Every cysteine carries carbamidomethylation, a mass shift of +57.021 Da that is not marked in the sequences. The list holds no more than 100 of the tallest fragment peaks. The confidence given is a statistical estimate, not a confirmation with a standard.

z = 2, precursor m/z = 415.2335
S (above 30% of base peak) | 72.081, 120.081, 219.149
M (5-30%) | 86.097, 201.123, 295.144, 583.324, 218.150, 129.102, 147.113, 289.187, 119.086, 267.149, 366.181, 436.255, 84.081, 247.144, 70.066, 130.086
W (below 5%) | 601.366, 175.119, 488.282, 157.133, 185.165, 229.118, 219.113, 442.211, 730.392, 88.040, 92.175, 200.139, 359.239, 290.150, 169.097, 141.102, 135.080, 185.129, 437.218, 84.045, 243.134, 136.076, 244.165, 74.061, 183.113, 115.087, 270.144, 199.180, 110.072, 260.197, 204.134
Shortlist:
1. VFFFAAK (confidence 99%)
Mods: none
Calculated monoisotopic mass: 828.4534 Da
Share of listed intensity explained: 79%
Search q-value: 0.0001
Protein: Alpha-1,4 glucan phosphorylase (malP, B6EQ29)
Protein positions: 586-592
Observed mass: 828.452 Da
Order taken from the database: none
Interpreted peaks: 72.081 (imm. V), 84.081 (imm. K-17), 120.081 (imm. F), 129.102 (y1-18), 130.086 (y1-17), 147.113 (y1), 200.139 (y2-18), 201.123 (y2-17), 218.150 (y2), 219.113 (int. FA), 219.149 (a2), 247.144 (b2), 267.149 (int. FF-28), 289.187 (y3), 290.150 (int. FAA), 295.144 (int. FF), 366.181 (int. FFA), 436.255 (y4), 437.218 (int. FFAA), 442.211 (int. FFF), 583.324 (y5), 730.392 (y6)

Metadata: Taxonomy: Aliivibrio salmonicida LFI1238. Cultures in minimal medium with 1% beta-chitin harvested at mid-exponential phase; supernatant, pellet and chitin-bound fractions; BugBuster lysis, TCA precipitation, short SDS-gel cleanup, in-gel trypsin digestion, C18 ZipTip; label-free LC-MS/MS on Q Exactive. Conditions of this sample: strain: LFI1238; medium: minimal medium with 1% beta-chitin as sole carbon source; time: mid-exponential phase. The digest was prepared with trypsin. Recorded with HCD fragmentation (instrument: Q Exactive).